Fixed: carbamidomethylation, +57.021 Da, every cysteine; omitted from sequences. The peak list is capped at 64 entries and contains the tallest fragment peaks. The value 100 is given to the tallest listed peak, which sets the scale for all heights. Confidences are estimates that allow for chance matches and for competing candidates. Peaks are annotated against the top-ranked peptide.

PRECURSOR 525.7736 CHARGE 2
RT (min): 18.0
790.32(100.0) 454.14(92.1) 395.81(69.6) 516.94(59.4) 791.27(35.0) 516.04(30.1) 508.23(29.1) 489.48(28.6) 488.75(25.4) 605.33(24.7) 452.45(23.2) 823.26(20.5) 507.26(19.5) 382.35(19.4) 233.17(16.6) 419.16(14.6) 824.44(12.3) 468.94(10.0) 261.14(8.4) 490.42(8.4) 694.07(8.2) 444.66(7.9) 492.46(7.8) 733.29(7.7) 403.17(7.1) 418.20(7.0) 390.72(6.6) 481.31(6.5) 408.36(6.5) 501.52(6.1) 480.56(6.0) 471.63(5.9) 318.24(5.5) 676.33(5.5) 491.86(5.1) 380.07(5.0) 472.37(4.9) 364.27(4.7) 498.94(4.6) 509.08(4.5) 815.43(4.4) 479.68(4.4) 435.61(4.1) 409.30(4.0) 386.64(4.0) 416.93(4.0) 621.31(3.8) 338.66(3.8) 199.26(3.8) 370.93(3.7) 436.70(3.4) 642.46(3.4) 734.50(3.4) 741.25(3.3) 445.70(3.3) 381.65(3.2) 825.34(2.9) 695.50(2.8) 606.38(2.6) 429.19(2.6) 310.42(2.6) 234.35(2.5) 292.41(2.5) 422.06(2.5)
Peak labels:
ion	m/z
y8	790.32
y8++	395.81
parent-H2O++	516.94
y8 M+1	791.27
y5	605.33
y9++	452.45
a2	233.17
y3	419.16
b2	261.14
a5	418.20
y6	676.33
y5 M+1	606.38
Candidates, best first:
#1 FIGGAADTHR[Label:13C(6)] (prob. 0.99)
Chemical formula: C39[13C]6H69N15O14 | Calculated monoisotopic mass: 1049.5350 Da | Precursor mass error: -2.2 ppm | Backbone bonds with an ion: 5 of 9 | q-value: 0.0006 | From protein: Glutaredoxin-2, mitochondrial (Glrx2, Q923X4) | Neutral mass: 1049.533 Da | Order taken from the database: A6-D7, T8-R10

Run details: Sample species: Mus musculus. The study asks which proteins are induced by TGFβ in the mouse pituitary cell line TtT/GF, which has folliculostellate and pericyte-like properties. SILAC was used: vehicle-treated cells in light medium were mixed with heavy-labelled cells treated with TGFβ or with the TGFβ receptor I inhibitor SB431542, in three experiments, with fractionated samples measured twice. Conditions of this sample: strain: TtT/GF; material: cultured cells; silac mix: vehicle (light) and TGFβ (heavy); fraction: fraction 15. The digesting enzyme was trypsin. For these measurements the instrument was LTQ Orbitrap. MS2 resolution: low (0.5 m/z tolerance).